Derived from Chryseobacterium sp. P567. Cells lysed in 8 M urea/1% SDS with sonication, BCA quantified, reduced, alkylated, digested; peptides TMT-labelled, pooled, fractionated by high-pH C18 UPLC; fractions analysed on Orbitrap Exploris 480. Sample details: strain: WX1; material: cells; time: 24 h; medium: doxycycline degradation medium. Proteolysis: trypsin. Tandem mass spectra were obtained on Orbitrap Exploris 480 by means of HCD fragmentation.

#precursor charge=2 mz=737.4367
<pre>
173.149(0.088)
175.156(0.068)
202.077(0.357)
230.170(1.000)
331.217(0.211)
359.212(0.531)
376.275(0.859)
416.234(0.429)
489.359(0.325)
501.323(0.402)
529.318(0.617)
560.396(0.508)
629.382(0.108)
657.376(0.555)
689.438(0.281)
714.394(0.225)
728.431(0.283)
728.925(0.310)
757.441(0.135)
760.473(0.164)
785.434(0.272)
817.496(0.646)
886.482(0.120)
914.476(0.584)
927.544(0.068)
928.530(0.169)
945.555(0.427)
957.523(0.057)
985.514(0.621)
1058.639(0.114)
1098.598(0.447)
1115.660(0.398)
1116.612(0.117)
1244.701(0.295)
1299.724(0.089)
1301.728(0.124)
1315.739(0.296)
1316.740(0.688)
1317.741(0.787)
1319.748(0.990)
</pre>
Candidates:
1) (+229.16)-EGIQGAEAIK(+229.16) | firm, 99%
Elemental formula: C59[13C]8H114N14[15N]2O20
Calculated monoisotopic mass: 1472.8604 Da
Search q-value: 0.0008
Measured neutral mass: 1472.859 Da
Residues whose order the peaks leave open: none
Peak assignments: 376.275 y1; 489.359 y2; 560.396 y3; 689.438 y4; 760.473 y5; 817.496 y6; 945.555 y7; 1058.639 y8; 1115.660 y9; 359.212 b1; 416.234 b2; 529.318 b3; 657.376 b4; 714.394 b5; 785.434 b6; 914.476 b7; 985.514 b8; 1098.598 b9; 927.544 y7-H2O; 928.530 y7-NH3; 331.217 a1; 501.323 a3; 629.382 a4; 757.441 a6; 886.482 a7; 957.523 a8; 728.431 precursor-H2O++; 728.925 precursor-NH3++; 230.170 cleaved tag